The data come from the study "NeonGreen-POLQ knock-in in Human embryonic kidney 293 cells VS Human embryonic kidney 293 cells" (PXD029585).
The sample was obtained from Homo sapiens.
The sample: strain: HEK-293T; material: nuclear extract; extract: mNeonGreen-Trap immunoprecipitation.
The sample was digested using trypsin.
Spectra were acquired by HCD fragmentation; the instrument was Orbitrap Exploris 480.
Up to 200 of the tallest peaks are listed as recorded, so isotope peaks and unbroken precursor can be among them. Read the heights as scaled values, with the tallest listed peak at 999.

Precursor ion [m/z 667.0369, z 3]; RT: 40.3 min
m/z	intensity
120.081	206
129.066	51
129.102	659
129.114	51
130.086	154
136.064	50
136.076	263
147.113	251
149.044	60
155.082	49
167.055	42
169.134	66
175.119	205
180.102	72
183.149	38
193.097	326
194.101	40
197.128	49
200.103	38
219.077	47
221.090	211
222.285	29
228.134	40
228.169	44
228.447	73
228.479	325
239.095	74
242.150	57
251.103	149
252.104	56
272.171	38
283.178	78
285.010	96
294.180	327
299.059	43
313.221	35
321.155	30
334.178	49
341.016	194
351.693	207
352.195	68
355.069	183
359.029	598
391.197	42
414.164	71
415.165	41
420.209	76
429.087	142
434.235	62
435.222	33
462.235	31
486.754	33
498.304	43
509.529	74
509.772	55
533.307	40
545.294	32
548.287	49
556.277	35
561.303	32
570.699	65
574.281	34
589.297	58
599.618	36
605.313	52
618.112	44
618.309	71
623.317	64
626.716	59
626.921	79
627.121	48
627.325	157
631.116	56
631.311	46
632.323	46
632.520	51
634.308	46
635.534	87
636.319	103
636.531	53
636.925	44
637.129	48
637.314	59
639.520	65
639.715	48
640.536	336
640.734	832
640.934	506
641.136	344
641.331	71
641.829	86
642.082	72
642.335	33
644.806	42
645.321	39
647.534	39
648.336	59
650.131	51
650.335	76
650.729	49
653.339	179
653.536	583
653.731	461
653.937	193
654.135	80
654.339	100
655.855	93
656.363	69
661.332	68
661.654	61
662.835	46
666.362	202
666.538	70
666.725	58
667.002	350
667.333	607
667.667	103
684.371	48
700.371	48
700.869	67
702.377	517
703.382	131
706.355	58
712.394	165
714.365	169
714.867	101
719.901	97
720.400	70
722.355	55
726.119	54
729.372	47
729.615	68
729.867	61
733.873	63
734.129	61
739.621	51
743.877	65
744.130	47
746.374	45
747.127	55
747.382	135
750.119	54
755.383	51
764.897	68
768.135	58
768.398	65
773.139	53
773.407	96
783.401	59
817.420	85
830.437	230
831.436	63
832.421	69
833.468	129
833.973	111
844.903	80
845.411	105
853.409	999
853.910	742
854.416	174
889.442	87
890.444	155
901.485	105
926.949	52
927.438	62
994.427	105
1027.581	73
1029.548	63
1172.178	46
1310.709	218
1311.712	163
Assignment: GYLGAVKPLAGAAGAPGKGSEK (99%)
Modified residues: none
Calculated mass: 1998.0898 Da
Mass error: -0.5 ppm
Share of listed intensity explained: 24%
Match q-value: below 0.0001
Source protein: E3 SUMO-protein ligase CBX4 (CBX4, O00257)
Protein positions: 206-227
Species: Homo sapiens
Precursor neutral mass: 1998.089 Da
Peaks accounted for: y1-H2O+ = 129.102, y7+ = 702.377, a2+ = 193.097, Imm-Y = 136.076, y1+ = 147.113, y9+ = 830.437, y15+ = 1310.709, b2+ = 221.090, y7++ = 351.693, y15+ iso1 = 1311.712, y1-NH3+ = 130.086, y7+ iso1 = 703.382, y19++ = 833.468, y19++ iso1 = 833.973, y10+ = 901.485, y16++ = 719.901, y8+ = 773.407, y15++ = 655.855, PGK internal = 283.178, y4+ = 420.209, b11+ = 1027.581, y16++ iso1 = 720.400, y7++ iso1 = 352.195, y12+ = 1029.548, y9+ iso1 = 831.436, LGA internal = 242.150, b3+ = 334.178, y7-H2O+ = 684.371, b4+ = 391.197, a2+ iso1 = 194.101, GAV internal = 228.134, a6+ = 533.307, AGA internal = 200.103, y11++ = 486.754, b6+ = 561.303, b5+ = 462.235